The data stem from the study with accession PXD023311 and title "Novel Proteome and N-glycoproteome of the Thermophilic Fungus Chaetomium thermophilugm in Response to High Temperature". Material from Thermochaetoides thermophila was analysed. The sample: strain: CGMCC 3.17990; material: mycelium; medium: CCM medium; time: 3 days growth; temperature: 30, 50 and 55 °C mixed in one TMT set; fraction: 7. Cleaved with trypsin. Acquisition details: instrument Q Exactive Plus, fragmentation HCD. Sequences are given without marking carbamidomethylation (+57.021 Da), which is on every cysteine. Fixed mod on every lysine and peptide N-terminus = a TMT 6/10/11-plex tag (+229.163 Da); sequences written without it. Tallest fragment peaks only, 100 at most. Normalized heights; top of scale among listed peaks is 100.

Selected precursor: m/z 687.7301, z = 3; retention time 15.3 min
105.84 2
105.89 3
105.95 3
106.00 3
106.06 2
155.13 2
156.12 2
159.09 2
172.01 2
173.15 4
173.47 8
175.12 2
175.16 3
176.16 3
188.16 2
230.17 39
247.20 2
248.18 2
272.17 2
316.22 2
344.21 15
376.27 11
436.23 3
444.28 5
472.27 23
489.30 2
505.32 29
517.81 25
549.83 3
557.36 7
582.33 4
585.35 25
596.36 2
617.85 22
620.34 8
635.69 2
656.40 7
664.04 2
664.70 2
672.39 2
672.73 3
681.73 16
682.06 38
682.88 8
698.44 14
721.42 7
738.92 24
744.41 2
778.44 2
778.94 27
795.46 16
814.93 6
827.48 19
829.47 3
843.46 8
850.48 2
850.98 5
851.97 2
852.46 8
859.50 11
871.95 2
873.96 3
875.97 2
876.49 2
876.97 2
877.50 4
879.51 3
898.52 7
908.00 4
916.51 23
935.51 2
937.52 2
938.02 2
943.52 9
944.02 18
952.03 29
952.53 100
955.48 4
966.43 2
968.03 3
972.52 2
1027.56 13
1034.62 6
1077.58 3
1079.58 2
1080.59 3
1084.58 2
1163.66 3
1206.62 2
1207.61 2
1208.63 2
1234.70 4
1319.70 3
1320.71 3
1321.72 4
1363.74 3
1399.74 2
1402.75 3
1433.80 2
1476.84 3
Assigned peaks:
- tag ion, 230.17
- p-NH3+++, 682.06
- y2, 505.32
- b10++, 778.94
- y5++, 517.81
- b3, 585.35
- y9++, 738.92
- b2, 472.27
- y7++, 617.85
- b5, 827.48
- p-H2O+++, 681.73
- y10++, 795.46
- b1, 344.21
- b4, 698.44
- b7, 1027.56
- y1, 376.27
- y11++, 859.50
- b11++, 843.46
- y3, 620.34
- b6, 898.52
- b9++, 721.42
- a3, 557.36
- y5, 1034.62
- y11-NH3++, 850.98
- a2, 444.28
- y6++, 582.33
- y7, 1234.70
- y8, 1363.74
- y9, 1476.84
- y6, 1163.66
- y11-H2O++, 850.48
- a1, 316.22
- b8, 1084.58
- y4++, 489.30
Suggested sequence: NQIIEAEGKDEK
Estimated probability: 0.99
Modifications: only the fixed ones; Molecular formula: C81[13C]12H156N19[15N]3O29; Error: -1.8 ppm; Explained intensity: 56%; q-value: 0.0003; Taxon: Chaetomium thermophilum; Precursor neutral mass: 2060.168 Da; Order taken from the database: none